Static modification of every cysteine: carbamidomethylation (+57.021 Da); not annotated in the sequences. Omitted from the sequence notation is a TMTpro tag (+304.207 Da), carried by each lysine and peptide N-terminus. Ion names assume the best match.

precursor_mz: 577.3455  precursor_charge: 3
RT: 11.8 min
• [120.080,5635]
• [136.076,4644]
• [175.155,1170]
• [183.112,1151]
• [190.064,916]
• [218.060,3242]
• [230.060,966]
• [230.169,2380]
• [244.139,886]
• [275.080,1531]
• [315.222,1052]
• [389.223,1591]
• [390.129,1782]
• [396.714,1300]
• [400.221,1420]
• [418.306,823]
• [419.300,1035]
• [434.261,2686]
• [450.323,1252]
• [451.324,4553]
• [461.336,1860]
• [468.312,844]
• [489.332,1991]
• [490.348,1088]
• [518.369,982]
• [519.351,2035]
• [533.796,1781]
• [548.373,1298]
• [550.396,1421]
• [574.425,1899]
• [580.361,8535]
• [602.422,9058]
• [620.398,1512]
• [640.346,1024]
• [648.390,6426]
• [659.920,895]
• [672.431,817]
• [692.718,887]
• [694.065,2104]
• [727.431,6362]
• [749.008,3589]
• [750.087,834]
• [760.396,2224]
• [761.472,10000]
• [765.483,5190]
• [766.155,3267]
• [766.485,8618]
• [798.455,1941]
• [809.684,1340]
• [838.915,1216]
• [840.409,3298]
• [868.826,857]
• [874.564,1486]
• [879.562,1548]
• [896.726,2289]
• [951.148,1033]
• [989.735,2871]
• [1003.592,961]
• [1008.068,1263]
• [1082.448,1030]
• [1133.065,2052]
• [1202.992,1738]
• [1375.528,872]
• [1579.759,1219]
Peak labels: {"120.080": "imm. F", "451.324": "y1", "519.351": "b2", "580.361": "y2", "620.398": "a3", "648.390": "b3", "727.431": "y3", "761.472": "b4", "874.564": "b5", "1003.592": "b6"}
First choice: TIELIEFEK [confident]
Formula: C68[13C]14H134N12[15N]4O23
Monoisotopic mass: 1729.0159 Da
Error: -0.7 ppm
Share of listed intensity explained: 31%
Backbone bonds with an ion: 7 of 8
Source protein: DNA-directed RNA polymerase III subunit RPC2 (POLR3B, Q9NW08)
Position in protein: 724-732
Taxon: Homo sapiens
Residues whose order the peaks leave open: T1-I2

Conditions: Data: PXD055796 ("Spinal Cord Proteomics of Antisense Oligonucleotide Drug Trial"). Organism: Homo sapiens. Protein cleavage by trypsin. Instrument used: Orbitrap Astral. Fragmentation used: HCD.